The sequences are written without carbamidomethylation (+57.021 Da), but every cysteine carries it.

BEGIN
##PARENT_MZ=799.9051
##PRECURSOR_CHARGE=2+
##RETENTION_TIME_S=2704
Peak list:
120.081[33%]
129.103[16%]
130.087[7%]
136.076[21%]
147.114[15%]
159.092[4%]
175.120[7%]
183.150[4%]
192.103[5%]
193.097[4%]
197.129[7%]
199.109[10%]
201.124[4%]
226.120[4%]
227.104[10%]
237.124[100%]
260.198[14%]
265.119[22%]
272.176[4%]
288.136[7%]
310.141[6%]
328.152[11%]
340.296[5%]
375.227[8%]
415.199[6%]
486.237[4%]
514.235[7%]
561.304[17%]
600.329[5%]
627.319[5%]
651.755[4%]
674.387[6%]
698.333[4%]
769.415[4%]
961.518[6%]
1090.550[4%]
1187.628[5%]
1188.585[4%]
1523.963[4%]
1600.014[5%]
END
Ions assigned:
- 147.114: y1
- 260.198: y2
- 375.227: y3
- 561.304: y4
- 674.387: y5
- 961.518: y7
- 1090.550: y8
- 1187.628: y9
- 265.119: b2
- 129.103: y1-18
- 130.087: y1-17
- 237.124: a2
- 199.109: internal-PE-28
- 227.104: internal-PE
- 288.136: internal-TW
- 310.141: internal-PET-18
- 328.152: internal-PET
- 415.199: internal-IWD
- 514.235: internal-PETW
- 627.319: internal-PETWI
- 120.081: imm. F
- 136.076: imm. Y
- 159.092: imm. W
Match: TYFPETWIWDLK
Posterior probability: 99%
Modified residues: none; Formula: C80H107N15O20; Monoisotopic mass: 1597.7817 Da; Explained intensity: 81%; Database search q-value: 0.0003; Protein's organism: Cavia porcellus; Order not fixed by the main ion series: T1-Y2, T6-W7

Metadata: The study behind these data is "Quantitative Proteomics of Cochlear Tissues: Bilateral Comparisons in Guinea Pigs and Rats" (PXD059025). The study's record names Rattus norvegicus and Cavia porcellus. Sample details: run type: fraction series; material: cochlea (whole tissue); health: healthy; extract: SDS-PAGE in-gel trypsin digest; fraction: gel slice 2. Proteolysis was carried out with trypsin. MS/MS on Q Exactive, fragmentation by HCD.